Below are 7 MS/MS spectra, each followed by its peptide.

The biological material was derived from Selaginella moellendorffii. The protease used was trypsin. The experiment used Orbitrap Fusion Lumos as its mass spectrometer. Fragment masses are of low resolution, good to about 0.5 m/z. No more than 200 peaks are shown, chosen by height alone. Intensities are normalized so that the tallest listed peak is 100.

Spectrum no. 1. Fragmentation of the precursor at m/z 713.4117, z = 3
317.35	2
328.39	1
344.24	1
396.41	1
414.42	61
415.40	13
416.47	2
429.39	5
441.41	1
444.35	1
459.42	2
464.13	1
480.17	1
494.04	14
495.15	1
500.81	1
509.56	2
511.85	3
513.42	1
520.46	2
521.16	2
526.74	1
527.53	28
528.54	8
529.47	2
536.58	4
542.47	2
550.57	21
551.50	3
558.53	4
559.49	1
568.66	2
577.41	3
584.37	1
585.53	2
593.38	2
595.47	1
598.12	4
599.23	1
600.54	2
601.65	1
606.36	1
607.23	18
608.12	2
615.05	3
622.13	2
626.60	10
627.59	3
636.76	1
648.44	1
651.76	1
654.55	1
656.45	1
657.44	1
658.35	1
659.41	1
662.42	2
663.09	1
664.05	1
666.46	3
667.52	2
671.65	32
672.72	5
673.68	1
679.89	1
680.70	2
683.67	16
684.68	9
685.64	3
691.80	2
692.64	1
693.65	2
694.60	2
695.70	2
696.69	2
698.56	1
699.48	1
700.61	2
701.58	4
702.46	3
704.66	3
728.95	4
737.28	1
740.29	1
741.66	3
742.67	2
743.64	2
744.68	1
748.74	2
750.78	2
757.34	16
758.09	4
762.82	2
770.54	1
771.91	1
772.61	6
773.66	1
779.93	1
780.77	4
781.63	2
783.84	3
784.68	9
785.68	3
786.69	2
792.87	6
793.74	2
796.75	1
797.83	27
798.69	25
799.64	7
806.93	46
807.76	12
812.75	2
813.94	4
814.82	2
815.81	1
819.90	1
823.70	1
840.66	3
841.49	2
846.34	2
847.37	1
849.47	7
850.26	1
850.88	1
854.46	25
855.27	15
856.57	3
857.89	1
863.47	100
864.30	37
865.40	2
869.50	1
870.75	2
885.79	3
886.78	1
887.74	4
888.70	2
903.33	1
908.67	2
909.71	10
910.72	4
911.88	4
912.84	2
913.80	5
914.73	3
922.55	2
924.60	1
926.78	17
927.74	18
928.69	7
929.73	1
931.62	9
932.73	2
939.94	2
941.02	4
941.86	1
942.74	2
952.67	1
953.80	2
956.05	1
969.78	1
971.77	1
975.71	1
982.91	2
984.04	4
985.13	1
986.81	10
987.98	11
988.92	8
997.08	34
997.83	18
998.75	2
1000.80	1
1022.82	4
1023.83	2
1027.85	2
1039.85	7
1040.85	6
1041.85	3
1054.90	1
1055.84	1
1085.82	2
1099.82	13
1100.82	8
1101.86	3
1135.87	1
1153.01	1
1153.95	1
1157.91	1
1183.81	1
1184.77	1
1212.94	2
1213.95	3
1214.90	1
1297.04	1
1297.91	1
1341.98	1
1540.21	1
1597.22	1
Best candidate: TAAGKPFVDVLLENGVLPGIK
Conf.: near certain
Labelled peaks: 414.42 = y4 | 415.40 = y4 iso1 | 429.39 = b5 | 494.04 = b10++ | 527.53 = y5 | 528.54 = y5 iso1 | 550.57 = b11++ | 607.23 = b12++ | 626.60 = y6 | 627.59 = y6 iso1 | 671.65 = b13++ | 683.67 = y7 | 684.68 = y7 iso1 | 757.34 = b15++ | 772.61 = b8 | 773.66 = b8 iso1 | 797.83 = b16-H2O++ or y8 | 806.93 = b16++ or y15++ | 854.46 = b17-H2O++ or b17-NH3++ | 863.47 = b17++ | 887.74 = b9 | 888.70 = b9 iso1 | 909.71 = y9-NH3 | 926.78 = y9 | 986.81 = b10 | 987.98 = b20-H2O++ | 1022.82 = y10-NH3 | 1023.83 = y10-NH3 iso1 | 1039.85 = y10 | 1040.85 = y10 iso1 | 1099.82 = b11 | 1100.82 = b11 iso1 | 1212.94 = b12

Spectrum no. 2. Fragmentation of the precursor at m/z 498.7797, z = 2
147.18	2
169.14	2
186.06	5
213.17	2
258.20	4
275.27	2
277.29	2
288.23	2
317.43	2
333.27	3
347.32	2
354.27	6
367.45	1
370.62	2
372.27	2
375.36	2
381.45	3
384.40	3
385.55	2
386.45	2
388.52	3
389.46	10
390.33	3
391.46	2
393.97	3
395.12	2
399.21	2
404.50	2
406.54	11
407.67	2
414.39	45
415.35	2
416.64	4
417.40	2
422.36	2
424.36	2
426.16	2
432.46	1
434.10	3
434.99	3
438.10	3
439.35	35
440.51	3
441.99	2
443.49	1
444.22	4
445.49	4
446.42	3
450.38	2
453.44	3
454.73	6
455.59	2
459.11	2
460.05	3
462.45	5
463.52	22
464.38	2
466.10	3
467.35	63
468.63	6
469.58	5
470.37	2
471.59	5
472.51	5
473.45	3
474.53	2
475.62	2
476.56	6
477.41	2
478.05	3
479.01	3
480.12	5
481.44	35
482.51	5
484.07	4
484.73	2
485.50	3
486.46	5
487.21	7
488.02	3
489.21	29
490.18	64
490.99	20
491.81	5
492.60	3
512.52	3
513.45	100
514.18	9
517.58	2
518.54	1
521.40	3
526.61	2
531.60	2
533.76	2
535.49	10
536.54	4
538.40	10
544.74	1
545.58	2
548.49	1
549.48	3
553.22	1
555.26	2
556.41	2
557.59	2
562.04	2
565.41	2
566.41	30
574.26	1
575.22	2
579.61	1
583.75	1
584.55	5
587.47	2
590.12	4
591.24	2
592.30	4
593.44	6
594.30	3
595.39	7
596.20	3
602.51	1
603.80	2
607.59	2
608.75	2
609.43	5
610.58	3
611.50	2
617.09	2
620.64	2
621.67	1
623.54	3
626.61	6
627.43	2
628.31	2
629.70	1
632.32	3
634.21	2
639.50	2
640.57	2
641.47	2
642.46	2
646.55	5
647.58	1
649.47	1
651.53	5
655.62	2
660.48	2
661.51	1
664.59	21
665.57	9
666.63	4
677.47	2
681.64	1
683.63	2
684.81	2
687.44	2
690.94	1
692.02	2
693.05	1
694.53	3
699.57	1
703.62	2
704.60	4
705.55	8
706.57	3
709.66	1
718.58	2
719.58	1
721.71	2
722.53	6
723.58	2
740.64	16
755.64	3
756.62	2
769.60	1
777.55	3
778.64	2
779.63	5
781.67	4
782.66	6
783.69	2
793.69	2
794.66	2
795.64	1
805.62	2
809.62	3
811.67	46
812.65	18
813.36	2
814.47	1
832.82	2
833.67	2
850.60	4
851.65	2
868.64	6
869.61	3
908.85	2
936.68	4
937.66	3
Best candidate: ANFEFLKK
Conf.: near certain
Labelled peaks: 275.27 = y2 | 333.27 = b3 | 388.52 = y3 | 406.54 = y6++ | 463.52 = y7++ | 490.18 = p-H2O++ | 535.49 = y4 | 536.54 = y4 iso1 | 609.43 = b5 | 664.59 = y5 | 665.57 = y5 iso1 | 722.53 = b6 | 723.58 = b6 iso1 | 811.67 = y6 | 812.65 = y6 iso1 | 850.60 = b7 | 851.65 = b7 iso1

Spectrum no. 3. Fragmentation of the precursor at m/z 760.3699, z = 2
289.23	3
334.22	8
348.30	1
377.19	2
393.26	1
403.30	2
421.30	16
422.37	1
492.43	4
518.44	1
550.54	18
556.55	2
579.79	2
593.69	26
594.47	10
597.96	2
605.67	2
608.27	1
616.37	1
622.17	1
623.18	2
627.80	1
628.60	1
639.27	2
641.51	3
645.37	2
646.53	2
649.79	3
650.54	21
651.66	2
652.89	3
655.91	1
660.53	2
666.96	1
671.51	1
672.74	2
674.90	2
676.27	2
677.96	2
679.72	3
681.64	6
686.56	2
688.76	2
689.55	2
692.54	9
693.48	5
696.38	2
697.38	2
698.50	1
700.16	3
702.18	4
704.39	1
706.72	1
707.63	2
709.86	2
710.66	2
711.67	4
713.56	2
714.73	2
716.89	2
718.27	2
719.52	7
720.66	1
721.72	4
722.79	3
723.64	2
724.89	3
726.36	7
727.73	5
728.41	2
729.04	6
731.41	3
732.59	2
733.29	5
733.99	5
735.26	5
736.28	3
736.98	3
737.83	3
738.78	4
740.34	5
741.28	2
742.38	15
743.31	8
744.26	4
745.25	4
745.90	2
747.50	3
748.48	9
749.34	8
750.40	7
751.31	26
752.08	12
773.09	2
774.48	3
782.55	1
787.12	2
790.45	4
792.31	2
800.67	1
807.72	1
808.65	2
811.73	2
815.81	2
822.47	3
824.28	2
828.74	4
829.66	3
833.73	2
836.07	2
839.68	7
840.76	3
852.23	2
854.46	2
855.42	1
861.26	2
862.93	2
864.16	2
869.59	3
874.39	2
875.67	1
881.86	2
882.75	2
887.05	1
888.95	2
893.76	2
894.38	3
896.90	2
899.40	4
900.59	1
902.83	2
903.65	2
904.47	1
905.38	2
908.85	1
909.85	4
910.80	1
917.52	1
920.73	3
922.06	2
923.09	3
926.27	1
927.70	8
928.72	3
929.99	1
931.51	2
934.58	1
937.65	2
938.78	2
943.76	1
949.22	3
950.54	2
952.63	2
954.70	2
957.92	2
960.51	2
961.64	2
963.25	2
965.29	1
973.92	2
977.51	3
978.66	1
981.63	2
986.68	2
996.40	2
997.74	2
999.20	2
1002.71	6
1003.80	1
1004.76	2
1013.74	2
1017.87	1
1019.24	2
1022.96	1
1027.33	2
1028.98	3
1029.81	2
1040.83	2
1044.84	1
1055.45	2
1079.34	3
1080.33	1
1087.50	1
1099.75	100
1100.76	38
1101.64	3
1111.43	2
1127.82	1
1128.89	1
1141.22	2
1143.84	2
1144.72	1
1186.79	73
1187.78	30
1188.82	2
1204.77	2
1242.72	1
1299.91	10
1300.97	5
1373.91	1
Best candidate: GYISPYFVTDTEK
Conf.: near certain
Labelled peaks: 334.22 = b3 | 421.30 = b4 | 422.37 = b4 iso1 | 492.43 = y4 | 550.54 = y9++ | 593.69 = y5 | 650.54 = y11++ | 681.64 = b6 | 692.54 = y6 | 693.48 = y6 iso1 | 751.31 = p-H2O++ | 828.74 = b7 | 839.68 = y7 | 840.76 = y7 iso1 | 927.70 = b8 | 928.72 = b8 iso1 | 1002.71 = y8 | 1003.80 = y8 iso1 | 1099.75 = y9 | 1100.76 = y9 iso1 | 1143.84 = b10 | 1144.72 = b10 iso1 | 1186.79 = y10 | 1187.78 = y10 iso1 | 1299.91 = y11 | 1300.97 = y11 iso1

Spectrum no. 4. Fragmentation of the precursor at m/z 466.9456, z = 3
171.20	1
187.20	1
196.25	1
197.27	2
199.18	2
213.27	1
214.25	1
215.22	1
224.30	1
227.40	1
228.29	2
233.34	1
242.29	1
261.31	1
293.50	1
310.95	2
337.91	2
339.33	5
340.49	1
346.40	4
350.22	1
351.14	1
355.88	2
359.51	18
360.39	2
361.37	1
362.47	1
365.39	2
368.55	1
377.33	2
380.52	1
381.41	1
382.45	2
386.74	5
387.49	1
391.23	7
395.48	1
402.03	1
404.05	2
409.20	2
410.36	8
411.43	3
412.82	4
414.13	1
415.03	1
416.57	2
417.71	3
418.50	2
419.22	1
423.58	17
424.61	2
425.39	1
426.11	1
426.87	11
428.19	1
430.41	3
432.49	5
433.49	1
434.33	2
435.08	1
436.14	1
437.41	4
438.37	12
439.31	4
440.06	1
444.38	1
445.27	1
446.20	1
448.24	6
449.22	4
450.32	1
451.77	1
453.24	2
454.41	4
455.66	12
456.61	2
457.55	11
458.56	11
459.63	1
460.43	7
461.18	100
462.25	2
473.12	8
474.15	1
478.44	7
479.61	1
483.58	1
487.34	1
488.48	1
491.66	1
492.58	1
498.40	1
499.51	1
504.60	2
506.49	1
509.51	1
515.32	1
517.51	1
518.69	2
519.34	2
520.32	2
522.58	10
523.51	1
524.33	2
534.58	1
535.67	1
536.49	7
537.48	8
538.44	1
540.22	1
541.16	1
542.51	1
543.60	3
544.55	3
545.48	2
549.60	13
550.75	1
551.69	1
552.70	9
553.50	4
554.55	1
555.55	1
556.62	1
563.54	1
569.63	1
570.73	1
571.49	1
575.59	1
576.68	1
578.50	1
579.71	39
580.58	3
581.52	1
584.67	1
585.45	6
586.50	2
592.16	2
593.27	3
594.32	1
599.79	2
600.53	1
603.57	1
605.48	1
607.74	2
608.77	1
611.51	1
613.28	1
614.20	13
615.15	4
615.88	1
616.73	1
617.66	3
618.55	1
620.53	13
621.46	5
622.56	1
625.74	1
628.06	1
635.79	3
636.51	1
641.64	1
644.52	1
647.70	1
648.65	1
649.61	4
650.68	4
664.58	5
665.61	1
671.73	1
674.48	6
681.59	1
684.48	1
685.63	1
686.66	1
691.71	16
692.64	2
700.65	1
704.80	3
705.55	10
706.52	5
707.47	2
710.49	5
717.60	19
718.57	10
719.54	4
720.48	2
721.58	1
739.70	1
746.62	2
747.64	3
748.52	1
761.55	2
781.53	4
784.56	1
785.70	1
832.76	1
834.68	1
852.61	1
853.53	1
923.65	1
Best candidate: QINVVKPGFQIR
Conf.: near certain
Labelled peaks: 359.51 = y6++ | 423.58 = y7++ | 437.41 = b4-H2O | 438.37 = b4-NH3 | 439.31 = b4-NH3 iso1 | 461.18 = p-H2O+++ | 473.12 = y8++ | 522.58 = y9++ | 536.49 = b5-H2O | 579.71 = y10++ | 620.53 = y5 | 621.46 = y5 iso1 | 717.60 = y6 | 718.57 = y6 iso1

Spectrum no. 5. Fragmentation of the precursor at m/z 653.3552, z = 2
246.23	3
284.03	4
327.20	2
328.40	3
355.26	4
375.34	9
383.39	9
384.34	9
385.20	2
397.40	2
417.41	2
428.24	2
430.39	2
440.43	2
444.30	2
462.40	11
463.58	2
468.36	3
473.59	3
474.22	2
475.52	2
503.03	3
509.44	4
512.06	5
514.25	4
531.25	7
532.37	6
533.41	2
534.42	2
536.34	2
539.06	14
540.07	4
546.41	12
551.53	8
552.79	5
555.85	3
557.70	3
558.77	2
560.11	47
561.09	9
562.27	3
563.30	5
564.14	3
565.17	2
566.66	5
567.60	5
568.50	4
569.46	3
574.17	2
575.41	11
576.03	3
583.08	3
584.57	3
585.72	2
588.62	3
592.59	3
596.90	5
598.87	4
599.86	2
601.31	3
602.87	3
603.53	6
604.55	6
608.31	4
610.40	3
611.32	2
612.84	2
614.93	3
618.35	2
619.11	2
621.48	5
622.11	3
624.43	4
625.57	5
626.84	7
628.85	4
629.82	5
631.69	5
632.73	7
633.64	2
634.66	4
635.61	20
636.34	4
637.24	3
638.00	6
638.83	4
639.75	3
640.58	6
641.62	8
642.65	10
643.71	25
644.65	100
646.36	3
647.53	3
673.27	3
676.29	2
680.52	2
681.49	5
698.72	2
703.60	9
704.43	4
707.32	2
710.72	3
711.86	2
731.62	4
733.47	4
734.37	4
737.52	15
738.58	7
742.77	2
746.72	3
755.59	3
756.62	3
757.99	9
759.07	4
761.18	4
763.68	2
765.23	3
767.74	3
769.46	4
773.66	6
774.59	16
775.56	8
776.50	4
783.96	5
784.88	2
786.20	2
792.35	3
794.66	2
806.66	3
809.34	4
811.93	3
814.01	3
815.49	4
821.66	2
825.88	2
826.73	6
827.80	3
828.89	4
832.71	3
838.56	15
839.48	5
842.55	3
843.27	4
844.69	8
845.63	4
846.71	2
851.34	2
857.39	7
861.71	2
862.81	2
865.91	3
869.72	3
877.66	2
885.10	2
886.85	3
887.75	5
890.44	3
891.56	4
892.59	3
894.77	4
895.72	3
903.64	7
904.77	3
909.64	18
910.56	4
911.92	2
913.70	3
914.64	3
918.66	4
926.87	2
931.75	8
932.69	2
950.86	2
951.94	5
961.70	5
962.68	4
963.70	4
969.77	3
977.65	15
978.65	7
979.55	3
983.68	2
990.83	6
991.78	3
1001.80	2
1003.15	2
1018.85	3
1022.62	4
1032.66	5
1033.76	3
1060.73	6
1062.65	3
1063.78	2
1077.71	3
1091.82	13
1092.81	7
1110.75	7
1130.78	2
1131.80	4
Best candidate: TLTSEAQISSLR
Conf.: near certain
Labelled peaks: 375.34 = y3 | 462.40 = y4 | 463.58 = y4 iso1 | 546.41 = y10++ | 575.41 = y5 | 644.65 = p-H2O++ | 703.60 = y6 | 704.43 = y6 iso1 | 774.59 = y7 | 775.56 = y7 iso1 | 844.69 = b8 | 845.63 = b8 iso1 | 1091.82 = y10 | 1092.81 = y10 iso1 | 1131.80 = b11

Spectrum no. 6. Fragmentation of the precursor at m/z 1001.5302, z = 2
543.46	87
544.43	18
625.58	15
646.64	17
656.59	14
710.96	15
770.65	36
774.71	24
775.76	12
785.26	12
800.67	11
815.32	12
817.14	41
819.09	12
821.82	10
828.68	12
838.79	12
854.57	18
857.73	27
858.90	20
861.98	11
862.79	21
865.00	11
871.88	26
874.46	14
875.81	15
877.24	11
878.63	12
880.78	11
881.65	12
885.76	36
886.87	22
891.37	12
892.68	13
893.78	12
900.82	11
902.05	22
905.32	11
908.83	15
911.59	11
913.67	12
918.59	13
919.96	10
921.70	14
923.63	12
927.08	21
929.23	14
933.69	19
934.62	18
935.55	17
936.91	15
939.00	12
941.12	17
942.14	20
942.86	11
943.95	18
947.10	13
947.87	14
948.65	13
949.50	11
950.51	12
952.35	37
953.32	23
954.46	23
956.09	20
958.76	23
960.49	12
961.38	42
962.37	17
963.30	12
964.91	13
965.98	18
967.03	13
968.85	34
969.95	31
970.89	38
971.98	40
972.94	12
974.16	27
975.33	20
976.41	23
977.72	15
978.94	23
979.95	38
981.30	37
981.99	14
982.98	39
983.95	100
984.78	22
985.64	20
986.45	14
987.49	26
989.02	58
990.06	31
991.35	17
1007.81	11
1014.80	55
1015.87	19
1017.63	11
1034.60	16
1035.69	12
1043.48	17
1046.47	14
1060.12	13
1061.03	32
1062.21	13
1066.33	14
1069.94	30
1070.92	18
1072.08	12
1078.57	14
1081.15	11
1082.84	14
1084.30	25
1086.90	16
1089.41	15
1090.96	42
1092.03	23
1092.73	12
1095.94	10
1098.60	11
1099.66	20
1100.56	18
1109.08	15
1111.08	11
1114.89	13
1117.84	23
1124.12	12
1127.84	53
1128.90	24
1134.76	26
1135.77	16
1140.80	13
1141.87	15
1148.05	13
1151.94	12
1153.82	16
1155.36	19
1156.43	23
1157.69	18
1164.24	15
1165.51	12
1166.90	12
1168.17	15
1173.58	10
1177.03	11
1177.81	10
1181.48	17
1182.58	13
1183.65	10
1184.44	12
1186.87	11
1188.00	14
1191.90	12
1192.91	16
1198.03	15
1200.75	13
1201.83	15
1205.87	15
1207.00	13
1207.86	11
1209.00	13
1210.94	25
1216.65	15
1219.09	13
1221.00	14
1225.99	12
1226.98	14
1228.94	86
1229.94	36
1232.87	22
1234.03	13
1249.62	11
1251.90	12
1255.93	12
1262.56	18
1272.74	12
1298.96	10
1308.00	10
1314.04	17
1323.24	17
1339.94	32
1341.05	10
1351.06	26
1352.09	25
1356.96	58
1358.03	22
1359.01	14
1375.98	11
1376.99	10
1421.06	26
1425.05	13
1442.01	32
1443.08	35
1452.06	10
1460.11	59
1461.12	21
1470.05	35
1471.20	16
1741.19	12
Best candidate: LFSGQLQTLEDNLPLADK
Conf.: near certain
Labelled peaks: 543.46 = y5 | 544.43 = y5 iso1 | 646.64 = b6 | 656.59 = y6 | 770.65 = y7 | 774.71 = b7 | 775.76 = b7 iso1 | 857.73 = b8-H2O | 875.81 = b8 | 885.76 = y8 | 886.87 = y8 iso1 | 1014.80 = y9 | 1015.87 = y9 iso1 | 1117.84 = b10 | 1127.84 = y10 | 1128.90 = y10 iso1 | 1228.94 = y11 | 1229.94 = y11 iso1 | 1232.87 = b11 | 1234.03 = b11 iso1 | 1356.96 = y12 | 1358.03 = y12 iso1 | 1442.01 = b13-H2O | 1443.08 = b13-H2O iso1 | 1460.11 = b13 | 1461.12 = b13 iso1 | 1470.05 = y13 | 1471.20 = y13 iso1 | 1741.19 = b16

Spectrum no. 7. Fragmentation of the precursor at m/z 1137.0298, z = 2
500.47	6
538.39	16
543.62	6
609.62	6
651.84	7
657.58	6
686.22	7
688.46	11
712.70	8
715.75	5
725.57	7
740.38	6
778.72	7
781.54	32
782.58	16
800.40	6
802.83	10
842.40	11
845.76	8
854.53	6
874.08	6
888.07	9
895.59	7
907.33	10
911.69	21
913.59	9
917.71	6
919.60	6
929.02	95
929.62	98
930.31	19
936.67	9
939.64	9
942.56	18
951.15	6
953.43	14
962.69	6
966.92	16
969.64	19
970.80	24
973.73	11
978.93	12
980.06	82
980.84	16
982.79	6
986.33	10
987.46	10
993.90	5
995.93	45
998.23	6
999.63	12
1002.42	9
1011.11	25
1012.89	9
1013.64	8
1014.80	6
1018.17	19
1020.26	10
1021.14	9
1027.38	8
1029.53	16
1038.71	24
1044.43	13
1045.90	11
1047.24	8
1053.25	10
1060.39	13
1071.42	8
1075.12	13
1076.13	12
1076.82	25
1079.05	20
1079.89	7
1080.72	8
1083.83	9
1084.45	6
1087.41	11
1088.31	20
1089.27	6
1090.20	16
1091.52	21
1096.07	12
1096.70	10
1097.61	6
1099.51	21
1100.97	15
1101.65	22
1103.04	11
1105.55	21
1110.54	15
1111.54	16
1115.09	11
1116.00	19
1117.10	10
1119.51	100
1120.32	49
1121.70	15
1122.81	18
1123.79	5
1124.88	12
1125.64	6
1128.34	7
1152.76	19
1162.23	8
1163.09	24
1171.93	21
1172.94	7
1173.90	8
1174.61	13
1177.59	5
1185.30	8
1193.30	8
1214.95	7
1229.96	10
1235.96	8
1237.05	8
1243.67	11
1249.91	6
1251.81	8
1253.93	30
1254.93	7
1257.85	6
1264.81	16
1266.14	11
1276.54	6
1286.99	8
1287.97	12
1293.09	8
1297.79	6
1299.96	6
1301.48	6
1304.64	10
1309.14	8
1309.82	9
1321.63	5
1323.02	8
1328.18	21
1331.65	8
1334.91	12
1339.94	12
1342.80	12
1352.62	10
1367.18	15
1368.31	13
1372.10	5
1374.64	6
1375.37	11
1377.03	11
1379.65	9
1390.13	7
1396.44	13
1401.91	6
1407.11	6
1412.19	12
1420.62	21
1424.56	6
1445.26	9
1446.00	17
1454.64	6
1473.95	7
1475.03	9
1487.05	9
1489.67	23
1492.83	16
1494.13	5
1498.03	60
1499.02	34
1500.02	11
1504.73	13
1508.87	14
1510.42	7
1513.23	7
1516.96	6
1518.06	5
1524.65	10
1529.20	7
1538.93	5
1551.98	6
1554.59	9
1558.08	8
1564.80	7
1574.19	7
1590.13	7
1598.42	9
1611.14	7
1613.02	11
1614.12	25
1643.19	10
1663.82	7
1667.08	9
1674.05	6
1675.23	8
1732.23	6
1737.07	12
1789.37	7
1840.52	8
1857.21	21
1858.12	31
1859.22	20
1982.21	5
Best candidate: DTVTPFDPFTNSGLGWTFDR
Conf.: very likely
Labelled peaks: 538.39 = y4 | 781.54 = y6 | 782.58 = y6 iso1 | 845.76 = a8 | 929.02 = y16++ | 1038.71 = y9 | 1121.70 = b10 | 1152.76 = y10 | 1253.93 = y11 | 1254.93 = y11 iso1 | 1323.02 = b12 | 1475.03 = b14-H2O | 1492.83 = b14 | 1498.03 = y13 | 1499.02 = y13 iso1 | 1613.02 = y14 | 1857.21 = y16